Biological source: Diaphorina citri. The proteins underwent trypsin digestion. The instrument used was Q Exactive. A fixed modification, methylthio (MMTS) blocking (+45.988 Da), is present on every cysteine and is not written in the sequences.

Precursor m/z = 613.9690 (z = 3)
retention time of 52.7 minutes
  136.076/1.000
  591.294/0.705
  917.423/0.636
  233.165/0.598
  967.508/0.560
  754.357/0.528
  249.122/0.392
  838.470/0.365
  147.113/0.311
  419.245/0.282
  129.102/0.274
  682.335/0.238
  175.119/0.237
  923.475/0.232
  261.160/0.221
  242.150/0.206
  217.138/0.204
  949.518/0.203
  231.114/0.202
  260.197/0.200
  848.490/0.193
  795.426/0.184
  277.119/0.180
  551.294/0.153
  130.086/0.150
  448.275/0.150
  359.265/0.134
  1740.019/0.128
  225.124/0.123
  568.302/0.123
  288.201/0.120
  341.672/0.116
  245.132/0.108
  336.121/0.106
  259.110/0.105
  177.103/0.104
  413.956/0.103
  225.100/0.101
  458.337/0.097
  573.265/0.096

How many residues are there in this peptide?
A total of 15 residues.

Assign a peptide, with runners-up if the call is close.
1. MLSHVNLQYYGDMIR: high, 99%

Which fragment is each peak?
175.119 = y1 | 288.201 = y2 | 419.245 = y3 | 591.294 = y5 | 754.357 = y6 | 917.423 = y7 | 245.132 = b2 | 682.335 = b6 | 341.672 = b6^2 | 795.426 = b7 | 923.475 = b8 | 217.138 = a2 | 225.100 = int(SH) | 242.150 = int(LQ) | 336.121 = int(YGD) | 136.076 = Y immonium

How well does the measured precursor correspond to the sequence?
+2.4 ppm, based on a calculated m/z of 613.9675.

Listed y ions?
y1, y2, y3, y5, y6 and y7.